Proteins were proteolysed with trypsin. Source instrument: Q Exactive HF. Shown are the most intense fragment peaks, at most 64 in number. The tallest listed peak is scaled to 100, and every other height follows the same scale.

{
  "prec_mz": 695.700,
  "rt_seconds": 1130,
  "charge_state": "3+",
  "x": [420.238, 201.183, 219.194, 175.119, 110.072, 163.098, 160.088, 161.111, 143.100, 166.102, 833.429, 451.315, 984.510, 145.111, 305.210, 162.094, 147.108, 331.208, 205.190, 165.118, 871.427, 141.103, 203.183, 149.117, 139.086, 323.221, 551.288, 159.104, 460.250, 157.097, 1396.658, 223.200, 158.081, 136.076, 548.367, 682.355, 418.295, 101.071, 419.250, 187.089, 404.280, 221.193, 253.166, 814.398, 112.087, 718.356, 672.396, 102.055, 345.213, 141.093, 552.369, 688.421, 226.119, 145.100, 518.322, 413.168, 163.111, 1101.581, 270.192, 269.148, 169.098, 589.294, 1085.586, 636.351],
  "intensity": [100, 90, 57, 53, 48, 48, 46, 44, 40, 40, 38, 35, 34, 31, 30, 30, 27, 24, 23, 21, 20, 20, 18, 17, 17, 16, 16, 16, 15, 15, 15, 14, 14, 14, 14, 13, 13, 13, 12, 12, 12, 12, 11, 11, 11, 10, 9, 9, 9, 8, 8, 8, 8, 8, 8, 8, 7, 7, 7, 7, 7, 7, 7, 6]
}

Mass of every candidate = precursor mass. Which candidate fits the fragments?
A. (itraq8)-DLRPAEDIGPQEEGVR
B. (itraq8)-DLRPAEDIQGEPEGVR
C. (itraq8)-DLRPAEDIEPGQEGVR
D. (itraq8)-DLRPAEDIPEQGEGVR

Result: A, (itraq8)-DLRPAEDIGPQEEGVR. How many b and y ions does each candidate match? 14 for A, 11 for B, 11 for C and 11 for D.

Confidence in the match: 99%
Labelled peaks:
Imm-Q	101.071
Imm-E	102.055
Imm-R-NH3	112.087
y_1	175.119
whole tag	305.210
y_3	331.208
b_3++	345.213
int(PAED)	413.168
b_1	420.238
y_4	460.250
b_7++	551.288
y_5	589.294
b_9++	636.351
b_3-NH3	672.396
y_7	814.398
y_15++	833.429
y_8	871.427
y_9	984.510
b_7	1101.581
y_13	1396.658